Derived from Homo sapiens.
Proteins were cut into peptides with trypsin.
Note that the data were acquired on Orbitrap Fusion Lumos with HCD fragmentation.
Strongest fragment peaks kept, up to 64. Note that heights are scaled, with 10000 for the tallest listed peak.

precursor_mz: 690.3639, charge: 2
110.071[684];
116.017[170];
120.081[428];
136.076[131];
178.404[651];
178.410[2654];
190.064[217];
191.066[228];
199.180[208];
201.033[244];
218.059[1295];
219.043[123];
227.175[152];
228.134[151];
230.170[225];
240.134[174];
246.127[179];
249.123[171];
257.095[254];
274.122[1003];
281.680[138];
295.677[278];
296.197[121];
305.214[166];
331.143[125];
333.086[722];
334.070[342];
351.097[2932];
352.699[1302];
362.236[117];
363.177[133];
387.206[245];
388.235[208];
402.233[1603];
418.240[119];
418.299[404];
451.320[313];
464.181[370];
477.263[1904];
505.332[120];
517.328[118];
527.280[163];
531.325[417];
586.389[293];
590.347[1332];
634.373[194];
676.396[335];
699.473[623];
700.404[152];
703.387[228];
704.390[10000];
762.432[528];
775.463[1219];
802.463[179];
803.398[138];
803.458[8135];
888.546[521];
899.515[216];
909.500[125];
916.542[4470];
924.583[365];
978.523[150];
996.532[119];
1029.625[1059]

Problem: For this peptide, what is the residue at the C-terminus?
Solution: D, aspartate.

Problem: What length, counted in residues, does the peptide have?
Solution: It has 10 residues.

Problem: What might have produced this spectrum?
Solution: [TMTpro]-GDINVLLC[Carbamidomethyl]GD (very high)

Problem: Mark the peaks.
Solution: 704.390 -> b4, 803.458 -> b5, 916.542 -> b6, 351.097 -> y3, 477.263 -> b2, 590.347 -> b3, 218.059 -> internal C[Carbamidomethyl]G, 775.463 -> a5, 1029.625 -> b7, 274.122 -> internal LC[Carbamidomethyl], 333.086 -> y3-H2O, 888.546 -> a6, 464.181 -> y4, 676.396 -> a4, 387.206 -> internal LLC[Carbamidomethyl], 191.066 -> y2, 190.064 -> internal C[Carbamidomethyl]G-CO, 899.515 -> b6-NH3, 199.180 -> internal LL-CO, 246.127 -> internal LC[Carbamidomethyl]-CO, 305.214 -> cleaved tag, 227.175 -> internal LL, 228.134 -> internal IN, 331.143 -> internal LC[Carbamidomethyl]G, 362.236 -> b1

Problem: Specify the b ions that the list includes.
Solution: b1, b2, b3, b4, b5, b6 and b7.

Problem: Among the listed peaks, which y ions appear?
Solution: y2, y3 and y4.

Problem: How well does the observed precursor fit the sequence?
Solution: Error in ppm: +3.3 (calculated m/z 690.3616).

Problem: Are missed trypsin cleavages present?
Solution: Zero missed sites.